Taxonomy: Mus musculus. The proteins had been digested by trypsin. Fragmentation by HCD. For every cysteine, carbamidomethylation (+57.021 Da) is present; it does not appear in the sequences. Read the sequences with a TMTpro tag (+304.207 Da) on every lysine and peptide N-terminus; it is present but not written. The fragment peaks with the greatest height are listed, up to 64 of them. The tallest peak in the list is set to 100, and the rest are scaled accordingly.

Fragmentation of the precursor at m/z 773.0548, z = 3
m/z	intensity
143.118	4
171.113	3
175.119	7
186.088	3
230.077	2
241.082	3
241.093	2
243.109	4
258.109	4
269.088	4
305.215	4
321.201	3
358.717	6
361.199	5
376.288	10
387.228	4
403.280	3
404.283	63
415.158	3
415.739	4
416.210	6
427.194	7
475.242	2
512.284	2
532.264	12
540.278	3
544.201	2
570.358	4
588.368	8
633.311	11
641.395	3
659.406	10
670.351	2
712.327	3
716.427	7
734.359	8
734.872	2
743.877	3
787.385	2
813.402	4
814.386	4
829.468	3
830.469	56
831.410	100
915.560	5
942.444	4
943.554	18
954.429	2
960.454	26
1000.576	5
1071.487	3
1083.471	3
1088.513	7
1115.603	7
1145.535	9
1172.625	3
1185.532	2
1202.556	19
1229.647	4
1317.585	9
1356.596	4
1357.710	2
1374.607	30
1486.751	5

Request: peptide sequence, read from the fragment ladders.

A precursor at m/z 773.0548 with charge 3+ means a neutral mass of 2316.143 Da.

y ladder, read from the C-terminal end, beginning with water plus a proton (19.018):
y1 175.119: +156.101 = R
y2 361.199: +186.080 = W
y3 475.242: +114.043 = N
y4 532.264: +57.022 = G
y5 633.311: +101.047 = T
y6 734.359: +101.048 = T
y7 831.410: +97.051 = P
y8 960.454: +129.044 = E
y9 1088.513: +128.059 = Q
y10 1145.535: +57.022 = G
y11 1202.556: +57.021 = G
y12 1317.585: +115.029 = D
y13 1374.607: +57.022 = G
Remainder from the last y ion to MH+: 942.54 = an unread stretch

The b series is read from the N-terminus and starts from a proton (1.007):
b1 404.283: +403.276 = V with the terminal +304.21
b3 588.368: +184.085 = perhaps P + S (order unknown)
b4 659.406: +71.038 = A
b5 716.427: +57.021 = G
b ion 830.469: +114.042 = maybe N, or G + G
b ion 943.554: +113.085 = L/I
b ion 1000.576: +57.022 = G
b ion 1115.603: +115.027 = D
b ion 1172.625: +57.022 = G
b ion 1229.647: +57.022 = G
b ion 1357.710: +128.063 = Q
b ion 1486.751: +129.041 = E

Putting the steps together: V[gap 184.085]AG[gap 114.042]LGDGGQEPTTGNWR. This is not a full sequence. Mass does not tell L from I, so L stands for either.

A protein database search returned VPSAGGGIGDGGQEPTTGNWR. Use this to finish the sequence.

184.085 Da is PS, whose residues add up to 184.085.
114.042 Da is GG, whose residues add up to 114.043.
Its calculated mass is 2316.142 Da, and the precursor gives 2316.143.

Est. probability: 0.99
Peak identities:
mz,ion
143.12,int. GI-CO
171.11,int. GI
175.12,y1+
186.09,int. GQ
230.08,int. GDG
243.11,int. GGQ
258.11,int. QE
305.22,cleaved tag
361.20,y2+
376.29,a1+
404.28,b1+
416.21,y7++
427.19,int. PSAGGG
475.24,y3+
532.26,y4+
570.36,b3-H2O+
588.37,b3+
633.31,y5+
641.40,b4-H2O+
659.41,b4+
716.43,b5+
734.36,y6+
813.40,y7-H2O+
814.39,y7-NH3+
830.47,b7+
831.41,y7+
915.56,a8+
942.44,y8-H2O+
943.55,b8+
960.45,y8+
1000.58,b9+
1071.49,y9-NH3+
1088.51,y9+
1115.60,b10+
1145.54,y10+
1172.63,b11+
1185.53,y11-NH3+
1202.56,y11+
1229.65,b12+
1317.59,y12+
1356.60,y13-H2O+
1357.71,b13+
1374.61,y13+
1486.75,b14+